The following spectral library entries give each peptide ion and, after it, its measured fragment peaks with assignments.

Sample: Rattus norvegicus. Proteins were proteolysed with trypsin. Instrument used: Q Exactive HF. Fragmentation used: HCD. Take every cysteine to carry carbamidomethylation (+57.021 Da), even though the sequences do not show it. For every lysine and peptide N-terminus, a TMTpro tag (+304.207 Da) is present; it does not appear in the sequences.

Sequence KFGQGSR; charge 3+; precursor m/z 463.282
120.081 [0.224][Imm-F] 136.076 [0.201] 156.077 [0.152] 158.093 [0.428][y1-NH3+] 175.119 [1.000][y1+] 210.327 [0.068]
210.335 [0.206] 210.365 [0.067] 210.370 [0.098] 210.375 [0.090] 216.050 [0.061] 230.170 [0.370]
233.181 [0.109] 235.083 [0.069] 246.156 [0.097] 262.151 [0.092][y2+] 288.203 [0.150] 302.146 [0.101][y3-NH3+]
304.021 [0.094] 304.032 [0.087] 305.214 [0.293][intact tag] 319.173 [0.088][y3+] 322.241 [0.072] 323.226 [0.111]
355.265 [0.063] 369.263 [0.161][b1++] 376.252 [0.075] 388.287 [0.170] 420.241 [0.100] 442.796 [0.062][b2++]
447.231 [0.072][y4+] 451.320 [0.230] 465.245 [0.069] 471.307 [0.089][b3++] 504.253 [0.213][y5+] 538.352 [0.144]
565.297 [0.067] 613.850 [0.147] 614.352 [0.152] 616.358 [0.196] 616.860 [0.239] 651.321 [0.198][y6+]
765.372 [0.140] 769.387 [0.088] 770.388 [0.121] 1004.548 [0.064] 1048.532 [0.116] 1049.533 [0.119]
1050.534 [0.136] 1055.556 [0.089] 1057.559 [0.081] 1058.560 [0.132] 1060.568 [0.163] 1065.560 [0.319]
1067.555 [0.436] 1071.579 [0.153] 1073.581 [0.442] 1075.587 [0.348] 1077.594 [0.528] 1079.594 [0.375]
1095.547 [0.067] 1103.580 [0.083] 1105.586 [0.059] 1106.590 [0.066]
Chance of being right: 0.99

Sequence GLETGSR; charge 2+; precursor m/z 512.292
158.093 [0.403][y1-NH3+] 159.077 [0.049] 175.119 [0.905][y1+] 184.109 [0.057] 202.119 [0.045] 210.730 [0.079]
210.736 [0.225] 213.087 [0.045] 227.114 [0.056] 230.170 [0.216] 233.181 [0.071] 243.134 [0.091]
245.124 [0.159][y2-NH3+] 246.109 [0.058][int TGS] 262.151 [0.062][y2+] 284.136 [0.063] 302.146 [0.206][y3-NH3+] 304.027 [0.165]
305.215 [0.090][intact tag] 319.172 [0.154][y3+] 344.181 [0.063][int LET] 362.236 [0.227][b1+] 376.194 [0.090] 378.199 [0.045]
385.183 [0.089] 402.209 [0.051][y4-H2O+] 403.194 [0.132][y4-NH3+] 418.298 [0.077] 420.220 [0.818][y4+] 447.325 [0.119][a2+]
475.320 [0.388][b2+] 503.286 [0.044][prec-H2O++] 532.236 [0.048][y5-NH3+] 549.263 [0.081][y5+] 576.367 [0.084][a3+] 604.363 [0.393][b3+]
662.346 [0.059][y6+] 705.410 [0.086][b4+] 719.368 [0.075] 762.434 [0.100][b5+] 776.389 [0.068] 791.401 [0.044]
794.411 [0.088] 821.467 [0.059] 823.425 [0.047] 824.429 [0.056] 845.413 [0.186] 846.549 [0.060]
848.422 [0.098] 849.560 [0.048] 850.426 [0.218] 850.561 [0.084] 851.567 [0.100] 862.440 [0.505]
863.440 [0.747] 863.575 [0.190] 864.575 [0.232] 866.450 [0.558] 866.586 [0.152] 867.453 [0.815]
867.587 [0.223] 868.457 [1.000] 868.591 [0.348] 895.444 [0.069]
Chance of being right: 0.99

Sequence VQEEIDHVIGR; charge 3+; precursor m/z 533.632
120.069 [0.049] 120.081 [0.061] 136.076 [0.038] 147.125 [0.045] 149.095 [0.048] 150.092 [0.046]
151.096 [0.068] 158.092 [0.163][y1-NH3+] 172.108 [0.052] 175.119 [0.447][y1+] 185.165 [0.079][int VI-CO] 188.647 [0.081]
197.128 [0.044] 209.139 [0.232][int HV-CO] 213.159 [0.037][int VI] 215.114 [0.156][y2-NH3+] 220.169 [0.067] 222.169 [0.046]
225.098 [0.099][int DH-CO] 230.170 [0.100] 232.140 [0.300][y2+] 235.082 [0.048] 236.066 [0.053] 237.134 [0.216][int HV]
241.082 [0.176][int EE-H2O] 253.093 [0.357][int DH] 258.108 [0.062][int QE] 259.092 [0.040][int EE] 266.674 [0.063] 291.179 [0.212][y5++]
304.024 [0.057] 305.214 [0.233][intact tag] 328.197 [0.072][y3-NH3+] 332.208 [0.077] 345.224 [0.601][y3+] 348.692 [0.061][y6++]
350.218 [0.053][int HVI] 352.161 [0.262][int DHV] 366.177 [0.099][int IDH] 376.287 [0.246][a1+] 403.279 [0.049] 404.282 [0.940][b1+]
421.309 [0.135] 444.292 [0.637][y4+] 451.319 [0.065] 465.245 [0.065][int IDHV] 504.346 [0.054][a2+] 505.330 [0.055]
564.325 [0.077][y5-NH3+] 581.351 [1.000][y5+] 633.388 [0.101][a3+] 661.384 [0.511][b3+] 661.418 [0.052] 696.378 [0.377][y6+]
735.292 [0.040] 762.431 [0.115][a4+] 790.426 [0.331][b4+] 809.462 [0.127][y7+] 920.494 [0.048][y8-H2O+] 938.504 [0.089][y8+]
1018.537 [0.171][b6+] 1067.546 [0.081][y9+] 1178.583 [0.053][y10-NH3+] 1195.606 [0.052][y10+]
Chance of being right: 0.99

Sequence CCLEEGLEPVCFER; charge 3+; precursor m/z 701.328
120.081 [0.241][Imm-F] 136.076 [0.071] 143.118 [0.200][int GL-CO] 158.093 [0.080][y1-NH3+] 169.134 [0.258][int PV-CO] 171.113 [0.079][int GL]
175.119 [0.498][y1+] 187.071 [0.080][int EG] 197.129 [0.132][int PV] 222.132 [0.079] 230.170 [0.123] 233.126 [0.070]
241.082 [0.177][int EE-H2O] 241.639 [0.167] 243.134 [0.100][int LE] 256.144 [0.059] 259.092 [0.163][int EE] 267.637 [0.102]
280.111 [0.161][int CF-CO] 284.139 [0.073] 287.135 [0.061][y2-NH3+] 298.103 [0.066] 304.161 [0.063][y2+] 305.214 [0.188][intact tag]
308.106 [0.089][int CF] 313.141 [0.073] 321.209 [0.101] 324.179 [0.057] 357.159 [0.197][int PVC] 374.236 [0.073]
376.251 [0.078] 389.225 [0.100] 434.204 [0.065][y3-NH3+] 437.149 [0.089][int CFE] 437.250 [0.075][a1+] 451.230 [0.127][y3+]
451.320 [0.341] 465.245 [0.482][b1+] 477.299 [0.061] 482.272 [0.180] 489.336 [0.083] 522.357 [0.112]
534.267 [0.344] 550.389 [0.111] 591.355 [0.060] 594.234 [0.102][y4-NH3+] 597.281 [0.234][a2+] 611.261 [0.329][y4+]
625.276 [0.788][b2+] 678.375 [0.342] 710.329 [0.147][y5+] 710.365 [0.184][a3+] 737.448 [0.071] 738.360 [0.375][b3+]
777.443 [0.142] 790.355 [0.076][y6-NH3+] 807.382 [1.000][y6+] 839.408 [0.068][a4+] 867.403 [0.277][b4+] 918.414 [0.081][y7-H2O+]
936.425 [0.161][y7+] 996.445 [0.099][b5+] 1053.467 [0.252][b6+] 1106.522 [0.088][y9+]
Chance of being right: 0.99

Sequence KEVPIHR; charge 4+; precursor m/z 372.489
136.076 [0.400] 140.082 [0.056] 155.093 [0.092] 156.077 [0.114] 156.593 [0.118][y2++] 157.108 [0.070][y1-H2O+]
158.092 [0.144][y1-NH3+] 175.119 [1.000][y1+] 183.149 [0.139] 185.103 [0.165] 194.129 [0.102] 195.113 [0.164]
199.108 [0.089] 226.634 [0.067] 227.102 [0.069] 230.171 [0.086] 233.180 [0.047] 234.135 [0.046]
235.119 [0.052] 237.134 [0.080] 251.150 [0.070][int IH] 252.145 [0.171] 254.161 [0.347] 261.661 [0.099][y4++]
277.140 [0.099] 278.124 [0.101] 282.156 [0.048] 294.167 [0.098][y2-H2O+] 295.151 [0.207][y2-NH3+] 301.129 [0.052]
304.029 [0.075] 305.214 [0.424][intact tag] 312.177 [0.683][y2+] 322.240 [0.103] 351.172 [0.047] 355.264 [0.227]
368.760 [0.085] 369.261 [0.571][b1++] 388.287 [0.111] 390.303 [0.059] 418.298 [0.115] 419.785 [0.360]
425.261 [0.305][y3+] 429.222 [0.078] 433.281 [0.111] 433.783 [0.735][b2++] 452.261 [0.129] 469.320 [0.101]
475.241 [0.172] 480.256 [0.185] 483.317 [0.107][b3++] 505.288 [0.052][y4-NH3+] 522.314 [0.538][y4+] 533.325 [0.249]
576.380 [0.046] 582.398 [0.050] 586.273 [0.074] 604.284 [0.113] 683.445 [0.048] 701.336 [0.086]
706.420 [0.060] 709.433 [0.048] 711.439 [0.049] 712.440 [0.051]
Chance of being right: 0.99